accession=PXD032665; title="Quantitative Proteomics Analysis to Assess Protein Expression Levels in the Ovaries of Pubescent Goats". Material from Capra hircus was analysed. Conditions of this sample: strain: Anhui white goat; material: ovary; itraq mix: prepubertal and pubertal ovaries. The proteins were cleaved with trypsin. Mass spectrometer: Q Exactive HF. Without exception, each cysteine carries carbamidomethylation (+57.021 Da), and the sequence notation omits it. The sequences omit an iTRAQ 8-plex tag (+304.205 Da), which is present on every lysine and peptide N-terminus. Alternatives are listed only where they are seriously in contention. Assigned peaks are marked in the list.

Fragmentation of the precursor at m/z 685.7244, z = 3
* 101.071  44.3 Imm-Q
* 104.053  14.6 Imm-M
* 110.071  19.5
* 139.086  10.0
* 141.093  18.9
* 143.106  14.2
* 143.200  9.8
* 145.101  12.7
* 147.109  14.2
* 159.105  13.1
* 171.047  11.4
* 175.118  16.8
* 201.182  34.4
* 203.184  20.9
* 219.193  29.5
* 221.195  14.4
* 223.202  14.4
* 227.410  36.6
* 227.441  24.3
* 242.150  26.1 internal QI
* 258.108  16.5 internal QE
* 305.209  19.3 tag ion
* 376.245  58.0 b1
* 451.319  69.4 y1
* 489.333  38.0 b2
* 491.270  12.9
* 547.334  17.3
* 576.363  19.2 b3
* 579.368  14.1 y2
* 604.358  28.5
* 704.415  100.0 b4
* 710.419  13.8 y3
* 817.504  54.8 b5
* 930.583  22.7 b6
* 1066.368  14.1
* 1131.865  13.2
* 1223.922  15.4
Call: AISQILQESAMQK
Confidence: 99%
Modifications: only the fixed ones
Formula: C75[13C]14H155N23[15N]2O27S
Calculated mass: 2054.1655 Da
Error: -6.9 ppm
Explained intensity: 55%
Backbone bonds with an ion: 9 of 12
Observed mass: 2054.151 Da